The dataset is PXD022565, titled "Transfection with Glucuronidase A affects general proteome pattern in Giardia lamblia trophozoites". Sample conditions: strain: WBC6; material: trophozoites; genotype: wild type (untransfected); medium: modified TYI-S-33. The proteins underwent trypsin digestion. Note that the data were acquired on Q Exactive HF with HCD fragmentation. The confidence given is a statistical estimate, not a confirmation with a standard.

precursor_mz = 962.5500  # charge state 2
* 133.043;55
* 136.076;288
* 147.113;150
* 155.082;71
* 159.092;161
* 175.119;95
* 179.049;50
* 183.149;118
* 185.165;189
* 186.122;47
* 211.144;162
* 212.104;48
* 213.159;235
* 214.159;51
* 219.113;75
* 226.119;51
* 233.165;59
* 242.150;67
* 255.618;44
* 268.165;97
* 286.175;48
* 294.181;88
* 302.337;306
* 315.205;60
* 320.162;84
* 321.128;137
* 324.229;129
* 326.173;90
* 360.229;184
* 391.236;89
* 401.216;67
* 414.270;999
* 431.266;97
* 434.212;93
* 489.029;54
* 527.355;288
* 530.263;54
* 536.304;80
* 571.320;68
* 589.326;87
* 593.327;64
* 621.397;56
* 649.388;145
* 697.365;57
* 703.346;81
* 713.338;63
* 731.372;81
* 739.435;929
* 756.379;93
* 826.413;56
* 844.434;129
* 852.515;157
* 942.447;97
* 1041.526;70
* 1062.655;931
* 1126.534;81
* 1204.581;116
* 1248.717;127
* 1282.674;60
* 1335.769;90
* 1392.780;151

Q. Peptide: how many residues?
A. Peptide length = 18 residues.

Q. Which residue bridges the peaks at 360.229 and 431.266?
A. The match is alanine (A): gap 71.037, residue mass 71.037.

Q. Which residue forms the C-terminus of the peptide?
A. Lysine, i.e. K.

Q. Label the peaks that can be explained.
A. 147.113 -> y1 | 414.270 -> y4 | 527.355 -> y5 | 739.435 -> y7 | 852.515 -> y8 | 1062.655 -> y10 | 1248.717 -> y11 | 1335.769 -> y12 | 1392.780 -> y13 | 213.159 -> b2 | 360.229 -> b3 | 431.266 -> b4 | 589.326 -> b6 | 571.320 -> b6-H2O | 844.434 -> b8-H2O | 185.165 -> a2 | 155.082 -> int PG | 183.149 -> int PI-CO | 211.144 -> int PI | 219.113 -> int FA | 268.165 -> int IPG | 320.162 -> int FAT | 324.229 -> int PII | 326.173 -> int IPD | 536.304 -> int PIIPD | 593.327 -> int PDIPGI | 649.388 -> int PIIPDI | 159.092 -> imm(W)

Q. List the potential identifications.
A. IVFATGSWPIIPDIPGIK
Confidence in the match: very high, 99%